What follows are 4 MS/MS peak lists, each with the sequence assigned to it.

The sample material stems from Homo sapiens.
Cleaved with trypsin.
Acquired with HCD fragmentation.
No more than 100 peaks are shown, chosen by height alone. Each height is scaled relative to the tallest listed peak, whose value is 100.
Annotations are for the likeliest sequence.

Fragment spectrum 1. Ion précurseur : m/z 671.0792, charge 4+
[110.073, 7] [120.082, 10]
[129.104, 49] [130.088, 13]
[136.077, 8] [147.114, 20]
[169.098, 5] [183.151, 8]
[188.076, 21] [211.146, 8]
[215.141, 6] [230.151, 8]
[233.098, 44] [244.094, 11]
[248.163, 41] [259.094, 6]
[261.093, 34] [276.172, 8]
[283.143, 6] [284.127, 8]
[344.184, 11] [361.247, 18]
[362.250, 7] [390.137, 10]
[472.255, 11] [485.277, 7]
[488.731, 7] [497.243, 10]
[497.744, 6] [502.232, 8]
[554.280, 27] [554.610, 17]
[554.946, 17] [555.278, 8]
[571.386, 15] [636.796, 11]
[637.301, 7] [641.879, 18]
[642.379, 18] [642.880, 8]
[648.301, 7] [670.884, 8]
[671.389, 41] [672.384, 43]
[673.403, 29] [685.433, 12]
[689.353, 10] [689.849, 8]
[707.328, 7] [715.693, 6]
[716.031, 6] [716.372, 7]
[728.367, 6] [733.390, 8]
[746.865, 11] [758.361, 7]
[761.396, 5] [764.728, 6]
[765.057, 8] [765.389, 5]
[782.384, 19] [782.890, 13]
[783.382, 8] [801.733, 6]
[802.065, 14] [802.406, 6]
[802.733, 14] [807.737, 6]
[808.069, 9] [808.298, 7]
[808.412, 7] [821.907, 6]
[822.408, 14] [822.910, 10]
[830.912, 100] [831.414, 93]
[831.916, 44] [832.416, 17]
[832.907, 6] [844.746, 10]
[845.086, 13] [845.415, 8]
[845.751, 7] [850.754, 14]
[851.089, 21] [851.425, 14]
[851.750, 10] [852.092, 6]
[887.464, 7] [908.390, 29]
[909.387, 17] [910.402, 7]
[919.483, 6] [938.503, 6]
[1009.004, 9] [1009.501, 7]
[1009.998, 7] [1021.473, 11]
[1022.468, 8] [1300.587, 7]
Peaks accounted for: imm(F) 120.082, y1-H2O 129.104, y1-NH3 130.088, y1 147.114, internal PA 169.098, internal LP-CO 183.151, internal LP 211.146, a2 233.098, internal DQ 244.094, internal EE 259.094, b2 261.093, internal FK 276.172, internal PAD 284.127, b3 390.137, internal KDQL 485.277, b8-H2O^2+ 502.232, y14^3+ 554.280, y14^3+ 13C 554.610, y14^3+ 13C2 554.946, y14^3+ 13C3 555.278, y11^2+ 689.353, y11^2+ 13C 689.849, y18^3+ 715.693, y18^3+ 13C 716.031, y18^3+ 13C2 716.372, y12^2+ 746.865, y19^3+ 764.728, y19^3+ 13C 765.057, y19^3+ 13C2 765.389, y13^2+ 782.384, y13^2+ 13C 782.890, y20^3+ 807.737, y20^3+ 13C 808.069, y14-H2O^2+ 821.907, y14-NH3^2+ 822.408, y14-NH3^2+ 13C 822.910, y14^2+ 830.912, y14^2+ 13C 831.414, y14^2+ 13C2 831.916, y14^2+ 13C3 832.416, y21^3+ 850.754, y21^3+ 13C 851.089, y21^3+ 13C2 851.425, y15^2+ 887.464, b7 908.390, b7 13C 909.387, y17^2+ 1009.004, y17^2+ 13C 1009.501, y17^2+ 13C2 1009.998, b8 1021.473, b8 13C 1022.468
Sequence: MEEFKDQLPADEC(cam)NKLKEEISK
Confidence: almost certain
Elemental formula: C114H185N29O41S2 | Calculated monoisotopic mass: 2680.2724 Da | Protein: Stress-70 protein, mitochondrial (HSPA9, P38646)

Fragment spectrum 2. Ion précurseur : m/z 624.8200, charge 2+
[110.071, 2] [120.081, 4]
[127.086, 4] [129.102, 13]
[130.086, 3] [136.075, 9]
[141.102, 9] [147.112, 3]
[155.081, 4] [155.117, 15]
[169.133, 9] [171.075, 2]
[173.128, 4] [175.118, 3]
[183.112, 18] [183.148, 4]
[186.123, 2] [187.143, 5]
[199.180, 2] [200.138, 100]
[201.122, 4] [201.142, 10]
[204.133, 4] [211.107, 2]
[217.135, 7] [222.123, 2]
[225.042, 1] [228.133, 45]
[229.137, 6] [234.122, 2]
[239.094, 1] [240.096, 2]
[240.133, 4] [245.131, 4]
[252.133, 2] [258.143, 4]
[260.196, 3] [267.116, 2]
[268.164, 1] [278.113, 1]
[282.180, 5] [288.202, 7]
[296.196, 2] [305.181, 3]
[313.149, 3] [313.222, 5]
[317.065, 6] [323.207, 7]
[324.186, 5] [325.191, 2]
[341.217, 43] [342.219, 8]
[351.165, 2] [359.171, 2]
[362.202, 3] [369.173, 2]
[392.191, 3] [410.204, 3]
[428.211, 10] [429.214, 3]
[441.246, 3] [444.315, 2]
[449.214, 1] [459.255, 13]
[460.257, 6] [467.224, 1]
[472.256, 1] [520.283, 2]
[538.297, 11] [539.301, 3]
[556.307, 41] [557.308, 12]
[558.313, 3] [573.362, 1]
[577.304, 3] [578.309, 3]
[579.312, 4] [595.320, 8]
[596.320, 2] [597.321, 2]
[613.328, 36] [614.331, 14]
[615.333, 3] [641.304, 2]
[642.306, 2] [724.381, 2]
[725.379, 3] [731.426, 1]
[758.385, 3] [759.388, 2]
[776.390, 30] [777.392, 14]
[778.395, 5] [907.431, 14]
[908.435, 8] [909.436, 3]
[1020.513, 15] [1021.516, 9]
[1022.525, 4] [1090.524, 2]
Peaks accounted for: internal GP-CO 127.086, y1-H2O 129.102, y1-NH3 130.086, imm(Y) 136.075, y1 147.112, internal GP 155.081, y2-H2O 186.123, a2 200.138, a2 13C 201.142, y2 204.133, b2-NH3 211.107, internal LM-CO 217.135, b2 228.133, b2 13C 229.137, internal LM 245.131, internal GPP 252.133, y3 305.181, internal PGTG 313.149, a3 313.222, b3-H2O 323.207, b3-NH3 324.186, b3-NH3 13C 325.191, b3 341.217, b3 13C 342.219, y4 362.202, internal PPGTG 410.204, y5-H2O 441.246, y5 459.255, y5 13C 460.257, b4 472.256, y6-H2O 538.297, y6-H2O 13C 539.301, y6 556.307, y6 13C 557.308, y6 13C2 558.313, y7-H2O 595.320, y7-H2O 13C 596.320, y7 613.328, y7 13C 614.331, y7 13C2 615.333, y8-H2O 758.385, y8-H2O 13C 759.388, y8 776.390, y8 13C 777.392, y8 13C2 778.395, y9 907.431, y9 13C 908.435, y9 13C2 909.436, y10 1020.513, y10 13C 1021.516, y10 13C2 1022.525
Sequence: NILMYGPPGTGK isolated at M+1
Confidence: highly likely
Elemental formula: C56H90N14O16S | Calculated monoisotopic mass: 1246.6380 Da | Protein: ATPase family AAA domain-containing protein 3A (ATAD3A, Q9NVI7)

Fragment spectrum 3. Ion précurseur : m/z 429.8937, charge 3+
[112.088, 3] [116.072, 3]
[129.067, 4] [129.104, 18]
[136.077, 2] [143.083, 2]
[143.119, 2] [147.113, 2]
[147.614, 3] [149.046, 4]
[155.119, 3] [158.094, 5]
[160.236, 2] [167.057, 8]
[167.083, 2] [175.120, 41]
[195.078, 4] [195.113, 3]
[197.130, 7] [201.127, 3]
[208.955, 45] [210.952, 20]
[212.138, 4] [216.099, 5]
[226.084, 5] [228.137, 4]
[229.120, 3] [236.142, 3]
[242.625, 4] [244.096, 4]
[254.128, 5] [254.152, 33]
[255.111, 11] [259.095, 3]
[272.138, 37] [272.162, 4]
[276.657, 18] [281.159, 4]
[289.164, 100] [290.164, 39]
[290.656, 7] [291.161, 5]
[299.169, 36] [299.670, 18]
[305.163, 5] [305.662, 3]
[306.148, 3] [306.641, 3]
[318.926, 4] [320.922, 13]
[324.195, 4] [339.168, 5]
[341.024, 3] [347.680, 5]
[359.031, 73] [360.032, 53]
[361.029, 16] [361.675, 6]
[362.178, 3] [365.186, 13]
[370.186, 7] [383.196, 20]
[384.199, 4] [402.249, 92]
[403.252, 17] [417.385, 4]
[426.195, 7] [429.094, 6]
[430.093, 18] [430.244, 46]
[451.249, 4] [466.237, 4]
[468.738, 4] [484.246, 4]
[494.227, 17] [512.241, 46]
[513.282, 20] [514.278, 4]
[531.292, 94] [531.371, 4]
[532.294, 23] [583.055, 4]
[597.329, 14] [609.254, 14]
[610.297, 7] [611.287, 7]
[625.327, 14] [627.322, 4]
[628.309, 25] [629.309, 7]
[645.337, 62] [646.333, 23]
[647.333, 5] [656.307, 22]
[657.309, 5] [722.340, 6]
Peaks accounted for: imm(R-NH3) 112.088, a1 116.072, y1-NH3 158.094, y1 175.120, internal NE-CO 216.099, internal NE-H2O 226.084, internal IN 228.137, internal NE 244.096, b2-H2O 254.152, internal EE 259.095, y2-NH3 272.138, b2 272.162, y2 289.164, b6-H2O^2+ 370.186, b3-H2O 383.196, b3-H2O 13C 384.199, y3 402.249, y3 13C 403.252, b4-H2O 512.241, y4-H2O 513.282, y4 531.292, y4 13C 532.294, b5-H2O 625.327, y5-H2O 627.322, y5-NH3 628.309, y5-NH3 13C 629.309, y5 645.337
Sequence: (ac)-TKEEINELNR
Confidence: almost certain
Elemental formula: C53H90N16O21 | Calculated monoisotopic mass: 1286.6466 Da

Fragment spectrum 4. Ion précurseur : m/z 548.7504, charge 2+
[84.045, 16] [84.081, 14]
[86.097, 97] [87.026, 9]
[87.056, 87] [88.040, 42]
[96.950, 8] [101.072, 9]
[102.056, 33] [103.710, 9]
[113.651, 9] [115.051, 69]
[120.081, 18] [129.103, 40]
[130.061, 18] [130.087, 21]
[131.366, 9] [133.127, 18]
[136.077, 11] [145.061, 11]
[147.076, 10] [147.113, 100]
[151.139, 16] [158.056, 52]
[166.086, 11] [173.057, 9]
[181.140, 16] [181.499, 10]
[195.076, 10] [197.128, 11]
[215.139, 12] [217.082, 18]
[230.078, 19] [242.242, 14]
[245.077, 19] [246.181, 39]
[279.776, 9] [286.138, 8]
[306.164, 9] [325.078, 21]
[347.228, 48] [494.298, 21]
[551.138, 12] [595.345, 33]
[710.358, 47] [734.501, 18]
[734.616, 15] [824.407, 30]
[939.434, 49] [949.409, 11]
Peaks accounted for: imm(K-NH3) 84.081, imm(N) 87.056, imm(D) 88.040, imm(F) 120.081, y1-H2O 129.103, a1 130.061, y1-NH3 130.087, y1 147.113, b1 158.056, y2 246.181, y3 347.228, y4 494.298, y5 595.345, y7 824.407, y8 939.434
Sequence: (carb)-NDNDTFTVK
Confidence: almost certain
Elemental formula: C45H69N13O19 | Calculated monoisotopic mass: 1095.4833 Da